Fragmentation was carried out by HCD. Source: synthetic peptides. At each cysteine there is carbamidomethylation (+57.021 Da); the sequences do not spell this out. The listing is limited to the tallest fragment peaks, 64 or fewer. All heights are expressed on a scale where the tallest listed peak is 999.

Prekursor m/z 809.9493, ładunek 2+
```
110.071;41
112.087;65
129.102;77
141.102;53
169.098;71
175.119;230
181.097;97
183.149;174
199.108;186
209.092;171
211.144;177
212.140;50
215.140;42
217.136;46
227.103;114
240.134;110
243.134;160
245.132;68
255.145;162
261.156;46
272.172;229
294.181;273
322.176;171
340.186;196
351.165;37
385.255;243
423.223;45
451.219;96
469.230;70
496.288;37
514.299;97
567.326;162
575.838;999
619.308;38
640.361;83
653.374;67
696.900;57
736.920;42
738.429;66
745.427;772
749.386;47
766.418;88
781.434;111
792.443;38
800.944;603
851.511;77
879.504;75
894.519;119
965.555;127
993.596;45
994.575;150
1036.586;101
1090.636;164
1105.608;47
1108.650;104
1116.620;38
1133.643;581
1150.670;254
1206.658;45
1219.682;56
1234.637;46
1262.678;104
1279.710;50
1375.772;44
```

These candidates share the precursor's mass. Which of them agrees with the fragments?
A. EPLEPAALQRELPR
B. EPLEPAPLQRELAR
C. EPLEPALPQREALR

Candidate A. Matched b and y ions per candidate: 15 for A, 10 for B and 10 for C.

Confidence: 99%
Fragment annotation: {"y1+": 175.119, "y2+": 272.172, "y3+": 385.255, "y4+": 514.299, "y10+": 1150.670, "y10++": 575.838, "y11+": 1279.710, "y11++": 640.361, "y12++": 696.900, "y13++": 745.427, "b2+": 227.103, "b3+": 340.186, "b4+": 469.230, "b10+": 1105.608, "b11+": 1234.637, "y2-NH3+": 255.145, "y4-H2O+": 496.288, "y5-NH3+": 653.374, "y6-NH3+": 781.434, "y7-NH3+": 894.519, "y8-NH3+": 965.555, "y9-NH3+": 1036.586, "y10-NH3+": 1133.643, "y10-NH3++": 567.326, "y11-NH3+": 1262.678, "y12-NH3+": 1375.772, "y13-NH3++": 736.920, "b2-H2O+": 209.092, "b3-H2O+": 322.176, "b4-H2O+": 451.219, "b6-H2O+": 619.308, "a2+": 199.108, "prec-H2O++": 800.944, "internal PA-CO": 141.102, "internal PA": 169.098, "internal PL-CO": 183.149, "internal PL": 211.144, "internal LE-CO": 215.140, "internal PAA": 240.134, "internal LE": 243.134, "immonium R-NH3": 112.087}